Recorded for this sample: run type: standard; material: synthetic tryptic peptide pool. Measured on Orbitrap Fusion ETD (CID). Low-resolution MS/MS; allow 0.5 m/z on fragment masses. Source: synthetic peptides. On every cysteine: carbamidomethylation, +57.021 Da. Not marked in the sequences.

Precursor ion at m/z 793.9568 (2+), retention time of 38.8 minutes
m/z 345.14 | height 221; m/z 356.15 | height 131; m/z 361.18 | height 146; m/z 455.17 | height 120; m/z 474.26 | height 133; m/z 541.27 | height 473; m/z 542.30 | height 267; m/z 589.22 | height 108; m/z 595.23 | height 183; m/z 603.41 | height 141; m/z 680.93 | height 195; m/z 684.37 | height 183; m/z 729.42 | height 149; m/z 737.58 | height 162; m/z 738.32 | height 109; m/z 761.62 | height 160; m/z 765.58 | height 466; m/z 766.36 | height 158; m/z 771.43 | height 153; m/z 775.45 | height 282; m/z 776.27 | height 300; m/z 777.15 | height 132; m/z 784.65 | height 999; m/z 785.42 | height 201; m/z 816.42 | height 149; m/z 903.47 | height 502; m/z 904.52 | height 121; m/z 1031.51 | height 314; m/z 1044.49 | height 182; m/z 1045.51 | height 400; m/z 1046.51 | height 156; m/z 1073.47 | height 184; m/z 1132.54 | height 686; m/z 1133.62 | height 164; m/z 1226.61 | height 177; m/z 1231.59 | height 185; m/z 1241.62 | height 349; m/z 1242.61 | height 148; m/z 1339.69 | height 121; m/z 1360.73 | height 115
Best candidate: LLEVTQSNVEIITK, high
Modifications: none
Precursor mass error: +4.0 ppm
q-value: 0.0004
Neutral mass: 1585.899 Da
Order taken from the database: N8-V9, T13-K14
Marked peaks:
361.18: y3
474.26: y4
603.41: y5
816.42: y7
903.47: y8
1031.51: y9
1132.54: y10
1231.59: y11
1360.73: y12
680.93: y12++
737.58: y13++
356.15: b3
455.17: b4
684.37: b6
771.43: b7
1226.61: b11
1339.69: b12
784.65: p-H2O++
904.52: y8 isotope
1133.62: y10 isotope